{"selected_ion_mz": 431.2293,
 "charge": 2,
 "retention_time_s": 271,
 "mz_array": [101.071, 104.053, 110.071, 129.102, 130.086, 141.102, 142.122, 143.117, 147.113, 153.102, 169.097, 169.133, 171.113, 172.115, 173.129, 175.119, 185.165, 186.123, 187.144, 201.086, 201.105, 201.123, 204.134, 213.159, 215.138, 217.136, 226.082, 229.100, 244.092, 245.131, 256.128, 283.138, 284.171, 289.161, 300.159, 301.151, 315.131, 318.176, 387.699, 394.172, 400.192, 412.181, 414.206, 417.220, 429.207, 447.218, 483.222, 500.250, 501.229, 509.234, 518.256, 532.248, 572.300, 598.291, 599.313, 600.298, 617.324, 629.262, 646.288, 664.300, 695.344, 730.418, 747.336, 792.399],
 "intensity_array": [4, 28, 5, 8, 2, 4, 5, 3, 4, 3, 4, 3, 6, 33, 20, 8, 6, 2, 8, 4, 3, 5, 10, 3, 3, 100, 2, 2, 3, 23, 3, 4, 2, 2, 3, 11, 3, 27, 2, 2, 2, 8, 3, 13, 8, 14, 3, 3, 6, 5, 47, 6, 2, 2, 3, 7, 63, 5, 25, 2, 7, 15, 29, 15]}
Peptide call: MLVAENGK
Estimated confidence: 99%
Next best: none in contention
Theoretical neutral mass: 860.4426 Da | Precursor error: +1.7 ppm | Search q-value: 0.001 | Order not shown by the fragments: M1-L2
What each peak is: 104.05 -> immonium M; 129.10 -> y1-H2O; 130.09 -> y1-NH3; 143.12 -> int VA-CO; 147.11 -> y1; 171.11 -> int VA; 185.17 -> int LV-CO; 186.12 -> y2-H2O; 201.09 -> int AE; 204.13 -> y2; 213.16 -> int LV; 217.14 -> a2; 226.08 -> int EN-H2O; 244.09 -> int EN; 245.13 -> b2; 300.16 -> y6-H2O^2; 301.15 -> y3-NH3; 315.13 -> int AEN; 318.18 -> y3; 429.21 -> y4-H2O; 447.22 -> y4; 500.25 -> y5-H2O; 501.23 -> y5-NH3; 518.26 -> y5; 599.31 -> y6-H2O; 600.30 -> y6-NH3; 617.32 -> y6

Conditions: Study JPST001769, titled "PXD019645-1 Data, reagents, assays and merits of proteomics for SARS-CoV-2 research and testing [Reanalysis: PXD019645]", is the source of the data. The data also served to build spectral libraries for DIA and PRM assays of SARS-CoV-2 proteins. Proteolysis: trypsin. The mass spectrometer was Orbitrap Fusion Lumos.